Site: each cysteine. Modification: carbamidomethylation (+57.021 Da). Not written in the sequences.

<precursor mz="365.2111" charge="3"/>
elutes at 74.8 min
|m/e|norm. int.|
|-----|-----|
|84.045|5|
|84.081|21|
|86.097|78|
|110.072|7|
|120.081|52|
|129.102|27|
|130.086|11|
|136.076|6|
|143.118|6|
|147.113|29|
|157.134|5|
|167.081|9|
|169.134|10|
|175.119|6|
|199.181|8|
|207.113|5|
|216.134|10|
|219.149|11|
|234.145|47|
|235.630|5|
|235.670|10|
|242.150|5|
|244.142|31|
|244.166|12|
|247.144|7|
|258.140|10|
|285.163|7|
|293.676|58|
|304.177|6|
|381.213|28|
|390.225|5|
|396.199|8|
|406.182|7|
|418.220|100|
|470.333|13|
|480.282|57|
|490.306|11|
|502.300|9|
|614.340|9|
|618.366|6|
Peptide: FRNPVVFSK [near certain, 99%]
Mods: none | Theoretical neutral mass: 1092.6080 Da | Share of listed intensity explained: 57% | Organism: Homo sapiens | Precursor neutral mass: 1092.611 Da | Order not fixed by the main ion series: F1-R2
Ions assigned: 84.081 imm(K-NH3) | 120.081 imm(F) | 129.102 y1-H2O | 130.086 y1-NH3 | 147.113 y1 | 216.134 y2-H2O | 219.149 internal-VF-CO | 234.145 y2 | 247.144 internal-VF | 258.140 b4++ | 304.177 b2 | 381.213 y3 | 390.225 a3 | 418.220 b3 | 480.282 y4 | 614.340 b5

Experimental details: The sample was prepared from Homo sapiens. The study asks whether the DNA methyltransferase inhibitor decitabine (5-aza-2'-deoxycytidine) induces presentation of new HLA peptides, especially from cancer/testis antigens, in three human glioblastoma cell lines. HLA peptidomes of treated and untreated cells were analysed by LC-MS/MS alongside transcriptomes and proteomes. Sample details: material: glioblastoma cell line cells. Frag. method: HCD.